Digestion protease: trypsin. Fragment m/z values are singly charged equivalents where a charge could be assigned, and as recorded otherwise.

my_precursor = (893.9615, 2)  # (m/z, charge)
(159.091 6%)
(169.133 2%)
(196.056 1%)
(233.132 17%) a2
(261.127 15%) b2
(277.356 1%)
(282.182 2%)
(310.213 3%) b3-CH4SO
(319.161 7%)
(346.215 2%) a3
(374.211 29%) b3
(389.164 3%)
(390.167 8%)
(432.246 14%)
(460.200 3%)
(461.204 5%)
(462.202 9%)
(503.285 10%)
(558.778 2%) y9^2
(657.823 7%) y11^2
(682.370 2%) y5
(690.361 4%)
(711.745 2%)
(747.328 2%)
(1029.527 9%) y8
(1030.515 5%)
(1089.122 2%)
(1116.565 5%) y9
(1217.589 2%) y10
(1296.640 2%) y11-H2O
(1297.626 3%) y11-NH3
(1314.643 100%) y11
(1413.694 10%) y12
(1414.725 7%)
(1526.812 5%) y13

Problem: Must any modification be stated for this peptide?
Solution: Yes. The peptide carries the following: oxidation on M1.

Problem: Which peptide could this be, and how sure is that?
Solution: M[+15.9949]IIVPTSPYSHQELR (confidence 0.99)

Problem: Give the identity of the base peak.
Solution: m/z 1314.643 is y11: the last 11 residues (PTSPYSHQELR), charge 1+.

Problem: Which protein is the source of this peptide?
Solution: RuvB-like helicase (LOC118281057, A0A9R0EZE3, Spodoptera frugiperda), residues 353 to 367 (shared; other genes: 1).